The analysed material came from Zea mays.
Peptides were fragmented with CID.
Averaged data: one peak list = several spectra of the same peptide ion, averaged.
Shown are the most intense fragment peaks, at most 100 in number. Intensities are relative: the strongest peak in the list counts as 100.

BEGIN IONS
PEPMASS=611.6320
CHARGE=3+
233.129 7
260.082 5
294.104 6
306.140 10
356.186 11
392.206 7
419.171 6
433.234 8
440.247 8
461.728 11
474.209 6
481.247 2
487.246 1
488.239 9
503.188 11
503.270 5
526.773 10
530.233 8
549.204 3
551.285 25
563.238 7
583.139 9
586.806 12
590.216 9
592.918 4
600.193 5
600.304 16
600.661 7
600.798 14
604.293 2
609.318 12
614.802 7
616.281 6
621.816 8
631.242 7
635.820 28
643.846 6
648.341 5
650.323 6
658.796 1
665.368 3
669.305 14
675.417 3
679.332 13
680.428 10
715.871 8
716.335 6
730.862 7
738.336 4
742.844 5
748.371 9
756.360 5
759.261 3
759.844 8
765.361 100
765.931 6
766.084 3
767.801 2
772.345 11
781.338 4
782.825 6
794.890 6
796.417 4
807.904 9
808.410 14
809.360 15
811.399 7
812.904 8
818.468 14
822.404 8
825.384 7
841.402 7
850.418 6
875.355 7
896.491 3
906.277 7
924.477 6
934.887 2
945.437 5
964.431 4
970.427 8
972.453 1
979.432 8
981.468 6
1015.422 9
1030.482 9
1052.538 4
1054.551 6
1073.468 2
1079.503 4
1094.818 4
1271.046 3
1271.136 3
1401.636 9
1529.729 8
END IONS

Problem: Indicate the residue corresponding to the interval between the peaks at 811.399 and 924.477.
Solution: Delta = 113.078; match: leucine or isoleucine (L/I) (residue mass 113.084).

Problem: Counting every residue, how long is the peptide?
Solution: Length: 17 residues.

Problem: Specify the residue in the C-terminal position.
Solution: Aspartate [D].

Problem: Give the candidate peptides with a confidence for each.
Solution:
- KVEGHPYLQFASGDIGD, 0.99

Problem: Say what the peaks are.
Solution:
260.082 internal SGD
306.140 internal FAS
419.171 y4
526.773 b9(2+)
551.285 b5
563.238 y6
600.304 b10(2+)
600.798 b10(2+) iso1
635.820 b11(2+)
648.341 b6
679.332 b12(2+)
756.360 b14-18(2+)
765.361 b14(2+)
781.338 y8
811.399 b7
812.904 b15-18(2+)
841.402 b16-18(2+)
850.418 b16(2+)
896.491 a8
924.477 b8
1052.538 b9
1401.636 y13-18
1529.729 b14

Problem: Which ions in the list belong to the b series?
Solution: b5, b6, b7, b8, b9, b10, b11, b12, b14 and b16.

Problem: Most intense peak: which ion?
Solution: Peak m/z 765.361 -> b14(2+): the first 14 residues (KVEGHPYLQFASGD), charge 2+.

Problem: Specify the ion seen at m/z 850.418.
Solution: m/z 850.418: b16(2+), the first 16 residues (KVEGHPYLQFASGDIG), charge 2+.